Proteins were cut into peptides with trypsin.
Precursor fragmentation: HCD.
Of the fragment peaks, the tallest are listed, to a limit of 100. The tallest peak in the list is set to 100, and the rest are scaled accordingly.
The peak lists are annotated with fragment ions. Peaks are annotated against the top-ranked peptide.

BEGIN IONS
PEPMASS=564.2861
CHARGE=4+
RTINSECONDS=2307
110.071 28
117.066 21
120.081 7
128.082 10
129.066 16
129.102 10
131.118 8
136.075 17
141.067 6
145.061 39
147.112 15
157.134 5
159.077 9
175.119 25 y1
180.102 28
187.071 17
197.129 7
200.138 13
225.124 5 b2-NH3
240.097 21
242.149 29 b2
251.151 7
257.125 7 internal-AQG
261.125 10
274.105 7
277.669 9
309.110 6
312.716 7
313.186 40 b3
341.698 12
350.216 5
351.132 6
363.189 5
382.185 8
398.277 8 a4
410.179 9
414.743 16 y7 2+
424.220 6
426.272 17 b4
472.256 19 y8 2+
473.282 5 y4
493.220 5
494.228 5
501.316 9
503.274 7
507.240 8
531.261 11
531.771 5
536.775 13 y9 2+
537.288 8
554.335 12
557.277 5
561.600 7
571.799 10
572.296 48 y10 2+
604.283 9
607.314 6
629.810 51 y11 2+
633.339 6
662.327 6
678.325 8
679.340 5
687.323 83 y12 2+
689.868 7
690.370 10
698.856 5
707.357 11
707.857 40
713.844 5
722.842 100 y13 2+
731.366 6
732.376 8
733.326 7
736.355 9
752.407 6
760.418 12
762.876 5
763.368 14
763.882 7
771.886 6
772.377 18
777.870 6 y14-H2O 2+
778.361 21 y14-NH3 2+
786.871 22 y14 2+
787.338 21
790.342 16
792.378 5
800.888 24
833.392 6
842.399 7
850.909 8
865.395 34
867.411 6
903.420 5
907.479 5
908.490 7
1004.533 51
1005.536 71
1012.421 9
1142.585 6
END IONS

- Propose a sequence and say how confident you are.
  1. IQALQQQADDAEDRAQGLQR (prob. 99%)
Probable second peptide in the scan: SGEGSQHPFGAMNIVR, 3+, precursor 562.94. Ions: b2 145.061, b3 274.105, y4 501.316, y8 907.479, y9 1004.533